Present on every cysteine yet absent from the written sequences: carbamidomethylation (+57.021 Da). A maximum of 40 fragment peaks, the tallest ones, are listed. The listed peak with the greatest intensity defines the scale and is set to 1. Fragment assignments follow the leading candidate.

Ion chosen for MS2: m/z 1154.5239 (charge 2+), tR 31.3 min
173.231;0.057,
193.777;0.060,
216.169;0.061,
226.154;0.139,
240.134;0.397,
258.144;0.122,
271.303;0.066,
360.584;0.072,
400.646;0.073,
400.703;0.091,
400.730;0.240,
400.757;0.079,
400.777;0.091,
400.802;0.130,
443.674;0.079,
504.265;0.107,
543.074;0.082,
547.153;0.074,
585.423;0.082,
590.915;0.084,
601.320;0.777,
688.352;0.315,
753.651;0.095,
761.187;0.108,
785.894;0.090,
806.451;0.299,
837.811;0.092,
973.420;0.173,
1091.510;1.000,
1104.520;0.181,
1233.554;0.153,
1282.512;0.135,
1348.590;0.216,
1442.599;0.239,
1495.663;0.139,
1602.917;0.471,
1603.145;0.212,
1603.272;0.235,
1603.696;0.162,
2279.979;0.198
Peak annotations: 504.27 is y4, 601.32 is y5 +P, 688.35 is y6 +S, 1104.52 is y10, 1233.55 is y11 +E, 1348.59 is y12 +D, 258.14 is b2 +EK, 240.13 is b2-H2O
Proposed sequence: EKSEASSQIDENQSSSPKN[Deamidated]EL
Confidence: 0.85
Formula: C92H150N26O43 | Theoretical neutral mass: 2307.0350 Da | Intensity explained: 30% | Cleavages seen: 7 of 20 | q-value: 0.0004 | Protein: Endoplasmin (Q9NHY5)

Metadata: The sample analysed here came from Schistosoma mansoni. Recorded for this sample: material: esophageal fragment of adult worm; time: adult, 45 days after mouse infection. Cleavage enzyme: trypsin. Recorded on Q Exactive HF.